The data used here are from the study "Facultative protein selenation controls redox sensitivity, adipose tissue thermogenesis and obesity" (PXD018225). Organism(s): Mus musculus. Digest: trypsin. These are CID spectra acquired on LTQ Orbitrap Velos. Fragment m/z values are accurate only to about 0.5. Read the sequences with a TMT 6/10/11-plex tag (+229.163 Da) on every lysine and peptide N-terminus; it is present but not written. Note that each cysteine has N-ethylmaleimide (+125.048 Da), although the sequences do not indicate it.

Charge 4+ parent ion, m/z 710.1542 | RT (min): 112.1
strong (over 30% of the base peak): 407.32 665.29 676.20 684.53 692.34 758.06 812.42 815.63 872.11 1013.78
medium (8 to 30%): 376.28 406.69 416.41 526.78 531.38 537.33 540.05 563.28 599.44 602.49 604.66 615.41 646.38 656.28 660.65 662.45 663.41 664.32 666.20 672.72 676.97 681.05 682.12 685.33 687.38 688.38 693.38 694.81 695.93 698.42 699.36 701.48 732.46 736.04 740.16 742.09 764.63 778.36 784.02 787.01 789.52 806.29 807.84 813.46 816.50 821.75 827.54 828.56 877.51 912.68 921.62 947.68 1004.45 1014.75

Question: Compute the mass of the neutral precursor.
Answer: It is 2836.588 Da, since (m/z − 1.00728) × 4 gives that value.

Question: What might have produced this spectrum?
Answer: GLHFQPSVLDFGIQFLGHPAAK
P(correct): 0.99

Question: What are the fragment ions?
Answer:
| m/z | ion |
|---|---|
| 376.28 | y1+ |
| 537.33 | b3+ |
| 615.41 | y4+ |
| 662.45 | b10++ |
| 676.20 | y17+++ |
| 684.53 | y11++ or b4+ |
| 736.04 | b11++ |
| 758.06 | y12++ |
| 764.63 | b12++ |
| 812.42 | b5+ |
| 813.46 | b5+ isotope |
| 815.63 | y13++ |
| 872.11 | y14++ |
| 921.62 | y15++ |
| 1013.78 | y17++ |